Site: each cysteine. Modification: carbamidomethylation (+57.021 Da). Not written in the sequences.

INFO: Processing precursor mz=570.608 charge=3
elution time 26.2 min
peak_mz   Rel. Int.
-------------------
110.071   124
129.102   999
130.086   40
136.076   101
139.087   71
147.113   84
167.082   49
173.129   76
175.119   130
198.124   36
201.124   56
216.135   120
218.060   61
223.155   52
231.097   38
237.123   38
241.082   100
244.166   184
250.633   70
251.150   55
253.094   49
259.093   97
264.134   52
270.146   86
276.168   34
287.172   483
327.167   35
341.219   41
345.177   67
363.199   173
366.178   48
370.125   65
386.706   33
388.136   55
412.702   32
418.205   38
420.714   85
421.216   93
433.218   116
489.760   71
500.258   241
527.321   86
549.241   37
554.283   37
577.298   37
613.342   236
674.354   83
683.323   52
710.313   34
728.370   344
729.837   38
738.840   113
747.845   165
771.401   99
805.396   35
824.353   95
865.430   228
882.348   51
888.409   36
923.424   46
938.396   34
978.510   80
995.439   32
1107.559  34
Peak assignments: y6 = 728.370, y4 = 500.258, y5 = 613.342, y7 = 865.430, y3 = 363.199, y12++ = 747.845, y1 = 175.119, immonium H = 110.071, b2 = 216.135, y7++ = 433.218, y12-H2O++ = 738.840, y8 = 978.510, y8++ = 489.760, y4++ = 250.633, b3 = 345.177, int. EEQ(deam)-H2O = 370.125, int. EEQ(deam) = 388.136, y11++ = 683.323, int. LHD = 366.178, b9++ = 549.241, y9++ = 554.283, b2-H2O = 198.124, b3-H2O = 327.167, y9 = 1107.559, y2 = 276.168
Top hit: SKEEQ(deam)ELHDIHSTR (secure, 99%)
Modified residues: deamidation on Q5
Matched intensity: 42%
Source protein: Neuronal membrane glycoprotein M6-a (GPM6A, P51674)
Residues: 256-269
Taxon: Homo sapiens

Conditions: Source species: Homo sapiens. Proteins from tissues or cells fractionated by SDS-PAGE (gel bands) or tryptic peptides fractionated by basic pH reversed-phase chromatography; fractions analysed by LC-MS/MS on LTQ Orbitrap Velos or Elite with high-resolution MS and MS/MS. Sample conditions: clinical group: histologically normal; time: adult; material: frontal cortex; extract: basic reversed-phase peptide fractionation; method: basic reversed-phase fractionation, LTQ Orbitrap Elite; fraction: 11. Digestion protease: trypsin. Fragmented by HCD.